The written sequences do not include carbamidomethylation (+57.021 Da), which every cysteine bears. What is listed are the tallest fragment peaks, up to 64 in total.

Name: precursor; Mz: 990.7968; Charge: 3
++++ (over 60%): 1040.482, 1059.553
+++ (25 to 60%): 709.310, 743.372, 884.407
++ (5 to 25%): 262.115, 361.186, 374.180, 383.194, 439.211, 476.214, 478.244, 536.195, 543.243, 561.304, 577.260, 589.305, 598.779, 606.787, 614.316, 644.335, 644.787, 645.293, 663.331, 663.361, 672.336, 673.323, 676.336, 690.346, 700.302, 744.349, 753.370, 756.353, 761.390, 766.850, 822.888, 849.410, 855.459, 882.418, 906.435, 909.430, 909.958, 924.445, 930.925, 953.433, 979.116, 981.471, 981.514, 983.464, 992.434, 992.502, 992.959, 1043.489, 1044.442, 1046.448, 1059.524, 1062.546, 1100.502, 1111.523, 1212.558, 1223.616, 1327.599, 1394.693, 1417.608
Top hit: QVEVDGQQCMLEILDTAGTEQFTAMR, 90%
Precursor mass error: +3.9 ppm; Bonds covered: 12 of 25; Order taken from the database: Q1-Q7, M10-E12, Q21-F22, T23-R26
Marked peaks: [(478.24, "y4"), (606.79, "y11^2+"), (753.37, "y6"), (756.35, "b7"), (882.42, "y7"), (884.41, "b8"), (983.46, "y8"), (1040.48, "y9"), (1044.44, "b9"), (1111.52, "y10"), (1212.56, "y11"), (1327.60, "y12"), (1417.61, "b12")]

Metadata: The sample was prepared from Adineta vaga. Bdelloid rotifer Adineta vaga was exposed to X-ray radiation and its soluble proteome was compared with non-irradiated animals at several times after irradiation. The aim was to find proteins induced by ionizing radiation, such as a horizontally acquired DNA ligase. Experimental condition: material: whole animal soluble protein extract. Digestion was done with trypsin. Analysis was carried out on timsTOF Pro.